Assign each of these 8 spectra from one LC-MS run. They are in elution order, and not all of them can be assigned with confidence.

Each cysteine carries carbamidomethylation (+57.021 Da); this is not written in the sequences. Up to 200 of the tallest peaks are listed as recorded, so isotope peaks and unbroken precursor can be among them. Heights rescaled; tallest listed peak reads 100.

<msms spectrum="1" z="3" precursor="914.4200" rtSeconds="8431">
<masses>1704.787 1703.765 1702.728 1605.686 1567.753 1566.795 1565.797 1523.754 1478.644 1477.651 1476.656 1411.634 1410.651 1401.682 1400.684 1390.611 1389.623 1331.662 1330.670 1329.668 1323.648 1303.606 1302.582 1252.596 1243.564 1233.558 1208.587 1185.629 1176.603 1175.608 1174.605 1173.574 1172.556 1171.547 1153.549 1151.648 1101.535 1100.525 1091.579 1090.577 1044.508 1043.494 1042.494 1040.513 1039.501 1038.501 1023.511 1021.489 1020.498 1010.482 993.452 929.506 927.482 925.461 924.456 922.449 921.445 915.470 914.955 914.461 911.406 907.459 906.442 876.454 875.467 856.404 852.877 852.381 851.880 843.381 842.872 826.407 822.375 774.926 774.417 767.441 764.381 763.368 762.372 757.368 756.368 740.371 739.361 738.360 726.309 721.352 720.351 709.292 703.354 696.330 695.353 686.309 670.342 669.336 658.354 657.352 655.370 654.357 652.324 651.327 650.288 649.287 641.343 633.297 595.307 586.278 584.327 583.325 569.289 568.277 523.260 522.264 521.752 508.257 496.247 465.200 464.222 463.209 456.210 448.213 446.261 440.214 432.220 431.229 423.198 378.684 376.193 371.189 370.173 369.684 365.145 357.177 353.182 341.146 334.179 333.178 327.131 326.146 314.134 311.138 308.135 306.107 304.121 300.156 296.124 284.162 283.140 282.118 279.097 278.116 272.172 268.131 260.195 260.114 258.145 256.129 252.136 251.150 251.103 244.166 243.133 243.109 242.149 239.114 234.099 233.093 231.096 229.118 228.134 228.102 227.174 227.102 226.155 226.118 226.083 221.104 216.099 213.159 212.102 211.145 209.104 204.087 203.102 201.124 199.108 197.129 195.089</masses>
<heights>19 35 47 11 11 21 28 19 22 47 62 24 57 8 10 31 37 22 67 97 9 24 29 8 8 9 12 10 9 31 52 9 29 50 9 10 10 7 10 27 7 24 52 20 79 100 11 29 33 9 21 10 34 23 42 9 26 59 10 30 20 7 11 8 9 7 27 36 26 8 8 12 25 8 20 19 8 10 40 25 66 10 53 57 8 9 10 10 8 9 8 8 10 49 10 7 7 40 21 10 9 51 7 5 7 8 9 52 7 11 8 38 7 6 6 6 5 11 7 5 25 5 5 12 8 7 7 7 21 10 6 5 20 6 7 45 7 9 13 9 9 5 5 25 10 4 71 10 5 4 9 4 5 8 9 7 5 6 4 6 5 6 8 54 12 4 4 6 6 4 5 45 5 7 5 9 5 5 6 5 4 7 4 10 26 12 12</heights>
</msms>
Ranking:
1. HTSPVFSPANPESSMEDCLAHLGEK picked at isotope +1 - 90%
Modifications: only the fixed ones; Chemical formula: C116H178N32O41S2; Theoretical neutral mass: 2739.2269 Da; Taxon: Homo sapiens; Order not shown by the fragments: H1-T2, P8-A9, G23-K25
Explained peaks: 1038.501 b10; 1039.501 b10 M+1; 283.140 int PAN; 756.368 b7; 1476.656 y13; 738.360 b7-H2O; 239.114 b2; 739.361 b7-H2O M+1; 1042.494 y9; 583.325 y5; 1171.547 y10; 669.336 b6; 1477.651 y13 M+1; 1702.728 y15; 333.178 y3; 227.102 int PE; 924.456 b9; 654.357 y6; 522.264 b5; 1389.623 y12; 852.381 y15^2 M+1; 927.482 y8; 1020.498 b10-H2O; 1172.556 y10 M+1; 1302.582 y11; 852.877 y15^2 M+2; 199.108 int PE-CO; 851.880 y15^2; 300.156 int LGE; 446.261 y4; 757.368 b7 M+1; 1043.494 y9 M+1; 925.461 b9 M+1; 1478.644 y13 M+2; 652.324 b6-H2O M+1; 370.173 int SPAN; 1040.513 b10 M+2; 767.441 y7; 314.134 int PES; 197.129 int PV; 431.229 int SPVF; 906.442 b9-H2O; 1605.686 y14; 568.277 b11^2; 369.684 b7-H2O^2; 740.371 b7-H2O M+2; 670.342 b6 M+1; 296.124 int PES-H2O; 651.327 b6-H2O; 308.135 b3-H2O; 258.145 y2-H2O; 221.104 b2-H2O; 326.146 b3; 584.327 y5 M+1; 686.309 y12-H2O^2; 586.278 y10^2; 423.198 b4; 842.872 y15-H2O^2; 521.752 y9^2; 641.343 a6; 334.179 int VFS; 256.129 int SPA; 378.684 b7^2; 212.102 b4^2; 341.146 int NPE; 251.150 int HL; 209.104 int AH; 284.162 int SPV

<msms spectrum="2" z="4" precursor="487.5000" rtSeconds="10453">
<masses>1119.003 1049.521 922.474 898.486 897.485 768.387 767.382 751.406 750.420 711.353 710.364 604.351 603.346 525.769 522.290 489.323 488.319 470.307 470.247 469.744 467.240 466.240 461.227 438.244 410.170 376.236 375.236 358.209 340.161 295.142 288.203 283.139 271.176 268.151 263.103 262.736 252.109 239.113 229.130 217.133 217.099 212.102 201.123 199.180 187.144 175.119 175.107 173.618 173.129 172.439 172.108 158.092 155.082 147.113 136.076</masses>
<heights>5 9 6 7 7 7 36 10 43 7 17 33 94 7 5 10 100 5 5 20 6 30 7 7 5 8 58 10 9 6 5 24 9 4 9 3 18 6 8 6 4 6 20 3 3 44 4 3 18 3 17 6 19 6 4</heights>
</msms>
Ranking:
1. ITHNPFGPGQ(deam)FFDLSIR - 50%
2. ITHNPFGPGQFFDLSIR picked at isotope +1 - 45%
Deamidation and a 13C precursor both add about 1 Da.
Taxon: Homo sapiens
Explained peaks (top candidate): 603.346 y5; 375.236 y3; 175.119 y1; 750.420 y6; 767.382 b7; 604.351 y5 M+1; 466.240 b4; 201.123 int LS; 155.082 int GP; 173.129 int LS-CO; 252.109 int HN; 710.364 b6; 358.209 y3-NH3; 263.103 int FD; 271.176 y2-NH3; 376.236 y3 M+1; 768.387 b7 M+1; 897.485 y7; 898.486 y7 M+1; 461.227 b9^2; 438.244 a4; 158.092 y1-NH3; 239.113 int TH; 295.142 int FF; 212.102 int NP; 467.240 b4 M+1; 410.170 int FFD; 470.307 y4-H2O; 288.203 y2; 187.144 a2

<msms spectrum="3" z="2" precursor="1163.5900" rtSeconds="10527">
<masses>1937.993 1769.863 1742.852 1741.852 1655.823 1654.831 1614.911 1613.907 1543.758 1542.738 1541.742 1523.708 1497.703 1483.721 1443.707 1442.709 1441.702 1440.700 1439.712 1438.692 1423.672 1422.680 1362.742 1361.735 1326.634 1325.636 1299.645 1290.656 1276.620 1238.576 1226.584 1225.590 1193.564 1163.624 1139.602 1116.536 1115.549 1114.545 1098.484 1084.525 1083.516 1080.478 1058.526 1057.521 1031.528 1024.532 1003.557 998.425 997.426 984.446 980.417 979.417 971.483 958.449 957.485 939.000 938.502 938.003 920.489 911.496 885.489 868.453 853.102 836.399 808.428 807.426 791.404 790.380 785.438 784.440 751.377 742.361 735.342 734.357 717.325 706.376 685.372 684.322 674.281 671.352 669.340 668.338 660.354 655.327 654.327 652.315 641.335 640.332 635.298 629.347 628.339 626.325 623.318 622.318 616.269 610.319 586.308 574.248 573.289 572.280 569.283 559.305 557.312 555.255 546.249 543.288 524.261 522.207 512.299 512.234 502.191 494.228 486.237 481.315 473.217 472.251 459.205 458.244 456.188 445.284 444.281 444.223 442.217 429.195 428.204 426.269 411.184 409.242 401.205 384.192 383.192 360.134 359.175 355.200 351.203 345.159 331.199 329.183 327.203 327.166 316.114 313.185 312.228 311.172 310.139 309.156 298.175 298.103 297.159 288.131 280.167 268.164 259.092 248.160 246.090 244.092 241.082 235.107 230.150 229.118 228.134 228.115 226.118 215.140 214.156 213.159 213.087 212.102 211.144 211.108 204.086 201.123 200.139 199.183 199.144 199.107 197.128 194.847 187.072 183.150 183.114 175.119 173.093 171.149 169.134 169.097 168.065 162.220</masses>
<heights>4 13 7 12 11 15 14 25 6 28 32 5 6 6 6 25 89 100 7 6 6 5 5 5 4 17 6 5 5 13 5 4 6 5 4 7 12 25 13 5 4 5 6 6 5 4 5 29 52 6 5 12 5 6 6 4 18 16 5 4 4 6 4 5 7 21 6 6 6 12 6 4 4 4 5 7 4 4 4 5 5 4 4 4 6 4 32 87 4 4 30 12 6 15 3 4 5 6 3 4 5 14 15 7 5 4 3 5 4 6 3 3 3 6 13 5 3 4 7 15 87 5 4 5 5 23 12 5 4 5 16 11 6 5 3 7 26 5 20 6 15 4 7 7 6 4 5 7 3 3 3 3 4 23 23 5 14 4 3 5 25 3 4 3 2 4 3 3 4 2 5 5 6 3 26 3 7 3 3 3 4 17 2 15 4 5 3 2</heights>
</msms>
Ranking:
1. VVLNMNLTPTQGSYTFDPVTK picked at isotope +1 - 80%
2. VVLNMN(deam)LTPTQGSYTFDPVTK - 10%
Deamidation and a 13C precursor both add about 1 Da.
Taxon: Homo sapiens
Explained peaks (top candidate): 1440.700 y13; 1441.702 y13 M+1; 444.281 y4; 1541.742 y14; 1542.738 y14 M+1; 199.144 b2; 1442.709 y13 M+2; 1114.545 y10; 248.160 y2; 426.269 b4; 807.426 y7; 327.203 int VLN; 1325.636 y12-H2O; 445.284 y4 M+1; 557.312 b5; 1654.831 y15; 171.149 a2; 559.305 y5; 473.217 int LNMN; 784.440 b7; 1115.549 y10 M+1; 1655.823 y15 M+1; 360.134 int NMN; 312.228 b3; 706.376 y6; 311.172 int NLT-H2O; 808.428 y7 M+1; 1057.521 y9; 785.438 b7 M+1; 1443.707 y13 M+3; 868.453 b8-NH3; 1423.672 y13-NH3; 359.175 int LNM; 327.166 int PTQ; 654.327 b6-NH3; 1058.526 y9 M+1; 1422.680 y13-H2O; 298.175 int PVT; 671.352 b6; 409.242 b4-NH3; 329.183 int NLT; 1326.634 y12-H2O M+1; 885.489 b8; 655.327 b6-NH3 M+1; 458.244 int VLNM; 309.156 int PTQ-H2O; 230.150 y2-H2O; 280.167 int PVT-H2O

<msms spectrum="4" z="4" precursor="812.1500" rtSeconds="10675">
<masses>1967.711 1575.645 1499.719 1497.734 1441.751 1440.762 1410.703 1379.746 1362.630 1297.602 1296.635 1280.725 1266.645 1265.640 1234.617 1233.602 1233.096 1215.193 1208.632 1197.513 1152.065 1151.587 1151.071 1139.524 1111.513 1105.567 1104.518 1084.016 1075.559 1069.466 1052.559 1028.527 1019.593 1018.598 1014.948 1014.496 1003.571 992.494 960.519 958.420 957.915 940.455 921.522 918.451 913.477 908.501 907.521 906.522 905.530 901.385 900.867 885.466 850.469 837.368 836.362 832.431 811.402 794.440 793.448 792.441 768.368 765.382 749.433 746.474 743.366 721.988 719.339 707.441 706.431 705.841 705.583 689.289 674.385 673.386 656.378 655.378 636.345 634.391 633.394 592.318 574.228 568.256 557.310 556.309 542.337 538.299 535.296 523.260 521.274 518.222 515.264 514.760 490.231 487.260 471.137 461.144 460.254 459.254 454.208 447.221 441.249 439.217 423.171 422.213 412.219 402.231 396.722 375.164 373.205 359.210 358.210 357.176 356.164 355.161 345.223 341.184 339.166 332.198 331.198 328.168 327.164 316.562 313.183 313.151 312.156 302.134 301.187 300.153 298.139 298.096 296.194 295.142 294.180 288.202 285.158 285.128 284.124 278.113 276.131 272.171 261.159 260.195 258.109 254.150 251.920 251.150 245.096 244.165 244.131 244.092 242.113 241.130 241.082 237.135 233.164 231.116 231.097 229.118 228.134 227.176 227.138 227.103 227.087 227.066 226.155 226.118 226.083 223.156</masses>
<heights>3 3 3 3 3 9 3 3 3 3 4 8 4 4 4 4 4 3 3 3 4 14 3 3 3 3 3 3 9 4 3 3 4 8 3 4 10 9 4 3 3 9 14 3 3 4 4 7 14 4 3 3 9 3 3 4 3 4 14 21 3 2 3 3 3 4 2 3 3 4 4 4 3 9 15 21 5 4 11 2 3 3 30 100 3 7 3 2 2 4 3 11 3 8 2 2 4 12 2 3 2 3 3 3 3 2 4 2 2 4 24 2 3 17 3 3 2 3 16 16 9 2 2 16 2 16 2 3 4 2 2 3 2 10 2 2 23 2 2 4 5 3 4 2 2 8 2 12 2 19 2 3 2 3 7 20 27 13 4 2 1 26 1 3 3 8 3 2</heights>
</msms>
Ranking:
1. MVPVPEGAYGNFFEEHCYVILHVPQSPK picked at isotope +1 - 90%
Modifications: only the fixed ones; Chemical formula: C150H218N36O41S2; Theoretical neutral mass: 3243.5522 Da; Taxon: Homo sapiens; Order not shown by the fragments: M1-V2, V4-E6, G7-Y9, G10-F13, E14-H16, Y18-V19, P27-K28
Explained peaks: 556.309 y5; 557.310 y5 M+1; 284.124 int PEG; 792.441 y7; 655.378 y6; 231.116 b2; 355.161 int PEGA; 328.168 b3; 313.151 int PQS; 331.198 y3; 656.378 y6 M+1; 793.448 y7 M+1; 905.530 y8; 244.165 y2; 459.254 y4; 1440.762 y12; 1018.598 y9; 1280.725 y11; 538.299 y5-H2O; 1296.635 y22^2; 1019.593 y9 M+1; 396.722 y7^2; 518.222 int PEGAY; 258.109 int EGA; 460.254 y4 M+1; 1151.071 y19^2; 295.142 int PQS-H2O; 356.164 int PEGA M+1; 412.219 int VPQS; 226.155 y2-H2O; 332.198 y3 M+1; 423.171 int CYV; 918.451 y15^2; 313.183 y3-H2O; 285.128 int PEG M+1; 294.180 int PVP; 441.249 y4-H2O; 227.138 y2-NH3

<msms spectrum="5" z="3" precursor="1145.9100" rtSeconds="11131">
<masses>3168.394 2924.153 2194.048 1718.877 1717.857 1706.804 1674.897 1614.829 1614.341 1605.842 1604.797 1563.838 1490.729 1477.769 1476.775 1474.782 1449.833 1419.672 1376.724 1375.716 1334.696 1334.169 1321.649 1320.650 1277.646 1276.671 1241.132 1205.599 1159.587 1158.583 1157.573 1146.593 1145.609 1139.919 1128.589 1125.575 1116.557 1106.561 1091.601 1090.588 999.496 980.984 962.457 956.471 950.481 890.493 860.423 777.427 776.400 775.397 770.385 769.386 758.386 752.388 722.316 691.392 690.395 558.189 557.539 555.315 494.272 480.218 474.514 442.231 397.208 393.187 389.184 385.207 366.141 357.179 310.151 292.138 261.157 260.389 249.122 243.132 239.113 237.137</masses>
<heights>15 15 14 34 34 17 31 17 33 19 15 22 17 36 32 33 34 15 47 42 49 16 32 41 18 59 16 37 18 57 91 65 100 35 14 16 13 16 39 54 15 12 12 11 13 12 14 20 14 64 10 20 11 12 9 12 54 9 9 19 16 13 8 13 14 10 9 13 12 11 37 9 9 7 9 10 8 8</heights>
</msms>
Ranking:
1. AHTTSTGLWGLVN(deam)NAGHNEVVADAELSPVATFR - 40%
2. AHTTSTGLWGLVNN(deam)AGHNEVVADAELSPVATFR - 30%
3. AHTTSTGLWGLVNNAGHNEVVADAELSPVATFR picked at isotope +1 - 15%
Taxon: Homo sapiens
Explained peaks (top candidate): 1276.671 y12; 690.395 y6; 1090.588 y10; 1376.724 y13 M+1; 1375.716 y13; 310.151 b3; 1205.599 y11; 1139.919 parent-H2O^3; 1717.857 y16; 1474.782 y14; 777.427 y7; 769.386 b8; 1241.132 y24^2; 494.272 y4; 1125.575 b11; 1334.169 y25^2; 2194.048 y21-H2O; 442.231 int LVN(deam)N; 385.207 int GLVN(deam); 480.218 b5-H2O; 890.493 y8; 691.392 y6 M+1; 357.179 int VADA; 956.471 y18^2; 770.385 b8 M+1; 393.187 b4-H2O; 292.138 b3-H2O

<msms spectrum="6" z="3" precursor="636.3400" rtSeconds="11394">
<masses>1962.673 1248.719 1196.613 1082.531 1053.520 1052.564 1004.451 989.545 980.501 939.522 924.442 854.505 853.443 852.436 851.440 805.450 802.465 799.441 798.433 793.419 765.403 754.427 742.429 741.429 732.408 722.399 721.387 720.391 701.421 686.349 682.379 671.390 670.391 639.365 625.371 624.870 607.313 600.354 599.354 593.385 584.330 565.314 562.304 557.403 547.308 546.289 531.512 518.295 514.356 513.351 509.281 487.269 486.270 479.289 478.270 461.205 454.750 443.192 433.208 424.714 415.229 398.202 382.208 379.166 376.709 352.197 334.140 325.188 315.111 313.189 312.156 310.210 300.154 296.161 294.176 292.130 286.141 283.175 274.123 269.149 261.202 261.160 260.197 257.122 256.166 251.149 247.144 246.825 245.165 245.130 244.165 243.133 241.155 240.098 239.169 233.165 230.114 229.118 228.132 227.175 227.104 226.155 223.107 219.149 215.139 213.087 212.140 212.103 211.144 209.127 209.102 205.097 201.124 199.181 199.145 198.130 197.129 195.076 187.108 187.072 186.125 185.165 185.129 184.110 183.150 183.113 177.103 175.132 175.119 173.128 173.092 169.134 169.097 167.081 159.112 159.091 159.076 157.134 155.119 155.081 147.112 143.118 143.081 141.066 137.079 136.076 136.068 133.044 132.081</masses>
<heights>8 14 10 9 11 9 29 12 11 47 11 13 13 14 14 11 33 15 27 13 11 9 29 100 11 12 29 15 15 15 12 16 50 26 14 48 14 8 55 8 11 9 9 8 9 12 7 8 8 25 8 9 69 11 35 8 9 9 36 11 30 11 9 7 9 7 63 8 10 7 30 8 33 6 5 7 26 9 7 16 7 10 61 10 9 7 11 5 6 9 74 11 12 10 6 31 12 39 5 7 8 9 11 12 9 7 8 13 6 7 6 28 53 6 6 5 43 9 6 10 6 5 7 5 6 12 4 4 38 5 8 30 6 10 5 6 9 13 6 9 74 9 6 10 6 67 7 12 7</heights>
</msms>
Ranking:
1. FGEVISYQQLAALAGNPK picked at isotope +1 - 85%
Modifications: none; Chemical formula: C87H136N22O26; Theoretical neutral mass: 1904.9996 Da; Taxon: Homo sapiens; Order not shown by the fragments: F1-G2, S6-Q8, G15-N16
Explained peaks: 741.429 y8; 244.165 y2; 147.112 y1; 486.270 y5; 136.076 Imm-Y; 334.140 b3; 599.354 y6; 670.391 y7; 433.208 b4; 415.229 y4; 742.429 y8 M+1; 205.097 b2; 286.141 int GEV; 671.390 y7 M+1; 854.505 y9; 546.289 b5; 924.442 b8; 398.202 y4-NH3; 256.166 int LAA; 226.155 y2-H2O; 547.308 y11-NH3^2; 600.354 y6 M+1; 518.295 a5; 313.189 int QLA; 137.079 Imm-Y M+1; 245.165 y2 M+1; 177.103 a2

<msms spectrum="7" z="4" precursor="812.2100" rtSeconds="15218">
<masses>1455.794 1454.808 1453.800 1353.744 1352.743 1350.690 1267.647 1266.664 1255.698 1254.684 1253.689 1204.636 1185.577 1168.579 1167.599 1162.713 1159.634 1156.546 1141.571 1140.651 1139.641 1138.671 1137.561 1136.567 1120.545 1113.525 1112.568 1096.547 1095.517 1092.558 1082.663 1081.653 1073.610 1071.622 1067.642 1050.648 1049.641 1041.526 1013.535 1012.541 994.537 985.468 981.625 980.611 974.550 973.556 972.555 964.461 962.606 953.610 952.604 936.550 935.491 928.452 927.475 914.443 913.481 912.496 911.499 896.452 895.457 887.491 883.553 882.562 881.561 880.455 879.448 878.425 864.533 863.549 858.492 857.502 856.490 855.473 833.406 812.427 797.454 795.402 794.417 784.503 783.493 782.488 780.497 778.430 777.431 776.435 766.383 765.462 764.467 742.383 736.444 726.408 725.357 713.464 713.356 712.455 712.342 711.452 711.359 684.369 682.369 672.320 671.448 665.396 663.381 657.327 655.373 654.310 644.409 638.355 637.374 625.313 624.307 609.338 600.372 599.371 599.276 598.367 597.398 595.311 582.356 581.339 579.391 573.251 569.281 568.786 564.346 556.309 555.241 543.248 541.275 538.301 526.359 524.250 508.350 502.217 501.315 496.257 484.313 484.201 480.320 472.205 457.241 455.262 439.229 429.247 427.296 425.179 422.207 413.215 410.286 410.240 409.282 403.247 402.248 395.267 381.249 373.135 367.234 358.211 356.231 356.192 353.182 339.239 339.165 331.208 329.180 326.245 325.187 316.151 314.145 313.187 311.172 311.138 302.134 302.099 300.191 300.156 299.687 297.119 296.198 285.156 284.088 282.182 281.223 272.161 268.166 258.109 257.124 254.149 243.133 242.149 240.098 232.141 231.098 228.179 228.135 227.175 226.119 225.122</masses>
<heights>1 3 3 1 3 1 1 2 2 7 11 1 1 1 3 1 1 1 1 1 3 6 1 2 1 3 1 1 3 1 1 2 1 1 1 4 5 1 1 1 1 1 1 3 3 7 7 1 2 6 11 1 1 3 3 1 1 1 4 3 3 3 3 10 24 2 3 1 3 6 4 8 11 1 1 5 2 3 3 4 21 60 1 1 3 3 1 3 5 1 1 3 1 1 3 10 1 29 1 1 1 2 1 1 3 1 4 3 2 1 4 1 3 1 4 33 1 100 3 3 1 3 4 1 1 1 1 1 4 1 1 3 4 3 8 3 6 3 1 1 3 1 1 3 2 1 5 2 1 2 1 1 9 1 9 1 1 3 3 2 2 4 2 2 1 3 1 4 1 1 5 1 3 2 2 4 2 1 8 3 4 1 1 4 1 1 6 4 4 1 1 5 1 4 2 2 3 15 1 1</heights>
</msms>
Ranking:
1. LLVTVAGQVVSLAQGQQVTVDGEAVALPVAVGR picked at isotope +1 - 25%
2. LLVTVAGQVVSLAQ(deam)GQQVTVDGEAVALPVAVGR - 20%
3. LLVTVAGQVVSLAQGQ(deam)QVTVDGEAVALPVAVGR - 20%
4. LLVTVAGQVVSLAQGQQ(deam)VTVDGEAVALPVAVGR - 20%
Taxon: Homo sapiens
Explained peaks (top candidate): 598.367 y6; 782.488 b8; 599.371 y6 M+1; 711.452 y7; 881.561 b9; 783.493 b8 M+1; 227.175 b2; 952.604 y10; 1253.689 y13; 882.562 b9 M+1; 712.455 y7 M+1; 409.282 b4-H2O; 402.248 y4; 508.350 b5-H2O; 299.687 y6^2; 1254.684 y13 M+1; 1138.671 y12; 863.549 b9-H2O; 268.166 int PVA; 501.315 y5; 953.610 y10 M+1; 1049.641 b11-H2O; 242.149 int AVA; 764.467 b8-H2O; 427.296 b4; 314.145 int QGQ; 579.391 b6-H2O; 232.141 y2; 784.503 b8 M+2; 356.192 int QQV; 600.372 y6 M+2; 258.109 int GEA; 1050.648 b11-H2O M+1; 302.099 int DGE; 282.182 int ALP; 526.359 b5; 257.124 int QQ; 326.245 b3; 1454.808 y15 M+1; 367.234 int PVAV; 1453.800 y15; 980.611 b10; 311.172 int QVT-H2O; 1352.743 y14; 228.135 int QV; 373.135 int DGEA; 597.398 b6; 864.533 b9-NH3; 331.208 y3; 581.339 y6-NH3; 228.179 b2 M+1; 300.191 int VTV; 1255.698 y13 M+2; 413.215 int GQQV; 962.606 b10-H2O; 1081.653 y11; 356.231 y7^2; 457.241 int QQVT; 410.286 b4-H2O M+1; 1353.744 y14 M+1; 713.464 y7 M+2; 313.187 int LAQ; 1067.642 b11; 240.098 int GEA-H2O; 403.247 y4 M+1; 329.180 int QVT; 1162.713 b12-H2O; 272.161 int TVA; 285.156 int GQV; 254.149 int TVA-H2O; 300.156 int EAV; 381.249 int VALP; 1082.663 y11 M+1; 316.151 int TVD; 284.088 int DGE-H2O

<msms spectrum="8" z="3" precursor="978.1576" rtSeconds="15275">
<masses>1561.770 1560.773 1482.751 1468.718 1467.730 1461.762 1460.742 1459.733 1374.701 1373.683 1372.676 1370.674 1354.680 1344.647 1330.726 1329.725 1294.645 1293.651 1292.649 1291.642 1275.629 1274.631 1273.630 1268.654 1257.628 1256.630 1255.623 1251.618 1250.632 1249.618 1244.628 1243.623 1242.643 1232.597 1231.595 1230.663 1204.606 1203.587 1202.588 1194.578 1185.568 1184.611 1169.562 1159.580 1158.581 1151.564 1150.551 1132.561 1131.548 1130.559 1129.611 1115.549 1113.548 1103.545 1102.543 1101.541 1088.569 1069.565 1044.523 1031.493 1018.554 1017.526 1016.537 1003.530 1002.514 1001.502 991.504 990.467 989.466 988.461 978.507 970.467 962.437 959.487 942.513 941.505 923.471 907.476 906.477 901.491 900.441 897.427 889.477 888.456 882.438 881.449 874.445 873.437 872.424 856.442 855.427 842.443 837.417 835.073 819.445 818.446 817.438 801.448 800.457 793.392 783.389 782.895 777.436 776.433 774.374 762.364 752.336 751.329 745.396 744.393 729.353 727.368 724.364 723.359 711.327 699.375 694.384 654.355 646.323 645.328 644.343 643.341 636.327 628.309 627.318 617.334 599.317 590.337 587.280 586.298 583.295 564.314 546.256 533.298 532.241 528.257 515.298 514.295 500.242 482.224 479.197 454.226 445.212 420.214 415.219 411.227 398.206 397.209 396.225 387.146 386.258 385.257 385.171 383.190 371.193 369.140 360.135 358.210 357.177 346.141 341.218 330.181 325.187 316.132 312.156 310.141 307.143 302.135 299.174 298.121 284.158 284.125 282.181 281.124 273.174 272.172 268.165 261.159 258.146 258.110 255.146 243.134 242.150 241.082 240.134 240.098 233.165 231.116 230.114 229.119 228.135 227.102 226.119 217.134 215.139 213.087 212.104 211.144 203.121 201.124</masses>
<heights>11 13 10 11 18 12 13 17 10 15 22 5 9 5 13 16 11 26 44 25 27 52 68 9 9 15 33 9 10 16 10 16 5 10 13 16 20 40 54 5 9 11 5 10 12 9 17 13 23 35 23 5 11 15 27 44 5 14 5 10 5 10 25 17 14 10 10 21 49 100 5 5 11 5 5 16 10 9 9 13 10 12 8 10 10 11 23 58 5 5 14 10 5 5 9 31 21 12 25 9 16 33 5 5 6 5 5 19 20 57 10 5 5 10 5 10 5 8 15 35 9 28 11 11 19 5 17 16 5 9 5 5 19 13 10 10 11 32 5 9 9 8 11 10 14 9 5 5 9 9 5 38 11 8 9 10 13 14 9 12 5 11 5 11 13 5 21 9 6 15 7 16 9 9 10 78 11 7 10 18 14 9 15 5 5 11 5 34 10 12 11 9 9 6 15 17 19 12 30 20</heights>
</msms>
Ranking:
1. VMVDSLVEQEIQTSVATLDETEELPR picked at isotope +1 - 90%
Modifications: none; Chemical formula: C124H207N31O48S; Theoretical neutral mass: 2930.4430 Da; Taxon: Homo sapiens; Order not shown by the fragments: V1-M2, E10-I11, D19-T21, P25-R26
Explained peaks: 988.461 y8; 272.172 y2; 1273.630 y11; 873.437 b8; 744.393 b7; 1202.588 y10; 1274.631 y11 M+1; 989.466 y8 M+1; 1292.649 y23-H2O^2; 1101.541 y9; 1203.587 y10 M+1; 385.257 y3; 645.328 b6; 231.116 b2; 1255.623 y11-H2O; 514.295 y4; 203.121 a2; 643.341 y5; 1275.629 y11 M+2; 1102.543 y9 M+1; 874.445 b8 M+1; 1372.676 y12; 990.467 y8 M+2; 201.124 int SL; 745.396 b7 M+1; 627.318 b6-H2O; 212.104 int QT-H2O; 258.110 int EQ; 1459.733 y13; 1243.623 b11; 284.125 int VDS-H2O; 215.139 int TL; 1256.630 y11-H2O M+1; 1373.683 y12 M+1; 242.150 int IQ; 1103.545 y9 M+2; 255.146 y2-NH3; 1002.514 b9 M+1; 415.219 int VDSL; 855.427 b8-H2O; 1560.773 y14; 1460.742 y13 M+1; 346.141 int MVD; 211.144 int LP; 229.119 int VE; 330.181 b3; 515.298 y4 M+1; 445.212 b4; 240.098 int EQ-H2O; 1561.770 y14 M+1; 628.309 y11-H2O^2; 532.241 b5; 1244.628 b11 M+1; 230.114 int QT; 258.146 int SVA; 1001.502 b9; 273.174 y2 M+1; 243.134 int EI; 371.193 int QEI; 302.135 int VDS; 357.177 int VEQ; 1257.628 y11-H2O M+2; 1185.568 y10-NH3; 644.343 y5 M+1; 617.334 a6; 727.368 y6-NH3; 240.134 int SVA-H2O; 386.258 y3 M+1

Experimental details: The sample under study is from Homo sapiens. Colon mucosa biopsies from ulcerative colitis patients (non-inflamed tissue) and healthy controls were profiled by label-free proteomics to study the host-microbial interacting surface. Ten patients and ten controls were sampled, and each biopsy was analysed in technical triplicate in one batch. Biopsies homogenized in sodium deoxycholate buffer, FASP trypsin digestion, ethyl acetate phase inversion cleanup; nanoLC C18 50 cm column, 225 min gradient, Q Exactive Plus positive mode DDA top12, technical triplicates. The sample: material: colon mucosa biopsy (sigmoid); clinical group: ulcerative colitis (non-inflamed tissue); method: nanoLC C18, Q Exactive Plus, positive DDA, label-free. Cleaved with trypsin. Frag. method: HCD.